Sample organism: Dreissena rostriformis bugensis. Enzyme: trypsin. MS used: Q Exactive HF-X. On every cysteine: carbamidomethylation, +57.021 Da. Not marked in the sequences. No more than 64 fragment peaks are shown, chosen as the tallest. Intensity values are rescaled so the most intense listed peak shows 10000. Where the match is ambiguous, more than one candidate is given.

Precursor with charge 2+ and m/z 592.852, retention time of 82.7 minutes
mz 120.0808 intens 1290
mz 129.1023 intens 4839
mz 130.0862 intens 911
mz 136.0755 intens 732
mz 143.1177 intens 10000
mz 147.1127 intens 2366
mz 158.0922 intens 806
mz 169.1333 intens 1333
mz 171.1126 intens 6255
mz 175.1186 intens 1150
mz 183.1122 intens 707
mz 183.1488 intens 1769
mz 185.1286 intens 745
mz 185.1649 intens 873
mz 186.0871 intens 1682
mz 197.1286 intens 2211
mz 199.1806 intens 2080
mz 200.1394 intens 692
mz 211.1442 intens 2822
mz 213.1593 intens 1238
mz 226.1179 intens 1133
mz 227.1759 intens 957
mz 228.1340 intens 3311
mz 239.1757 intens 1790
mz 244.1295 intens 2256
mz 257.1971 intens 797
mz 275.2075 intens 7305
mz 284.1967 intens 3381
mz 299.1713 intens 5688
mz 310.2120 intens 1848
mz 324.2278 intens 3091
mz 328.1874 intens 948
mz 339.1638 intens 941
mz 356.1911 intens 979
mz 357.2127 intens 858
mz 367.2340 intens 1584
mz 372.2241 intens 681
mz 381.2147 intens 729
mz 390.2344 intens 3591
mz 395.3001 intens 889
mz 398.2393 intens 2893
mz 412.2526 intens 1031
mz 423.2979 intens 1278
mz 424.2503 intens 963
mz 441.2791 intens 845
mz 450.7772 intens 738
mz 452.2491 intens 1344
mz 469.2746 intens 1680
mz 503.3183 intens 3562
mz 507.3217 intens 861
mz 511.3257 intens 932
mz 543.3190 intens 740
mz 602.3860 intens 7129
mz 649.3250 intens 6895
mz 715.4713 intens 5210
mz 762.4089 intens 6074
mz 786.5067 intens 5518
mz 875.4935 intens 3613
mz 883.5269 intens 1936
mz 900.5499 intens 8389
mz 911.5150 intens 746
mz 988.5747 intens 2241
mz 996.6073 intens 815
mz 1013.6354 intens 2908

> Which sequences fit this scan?
1) VPLLIGGATTSR (99%)

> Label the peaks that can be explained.
y1-NH3+: 158.0922
a2+: 169.1333
y1+: 175.1186
b2+: 197.1286
b3+: 310.2120
a4+: 395.3001
b4+: 423.2979
y11++: 543.3190
y7+: 649.3250
y8+: 762.4089
y9+: 875.4935
y10+: 988.5747
Apparently also in the isolation window: GLLNAIVIDKK (2+, m/z 592.37): y1+ 147.1127, b2+ 171.1126, y2+ 275.2075, b3+ 284.1967, y3+ 390.2344, b4+ 398.2393, b5+ 469.2746, y4+ 503.3183, y5+ 602.3860, y6+ 715.4713, y7+ 786.5067, y8+ 900.5499, y9+ 1013.6354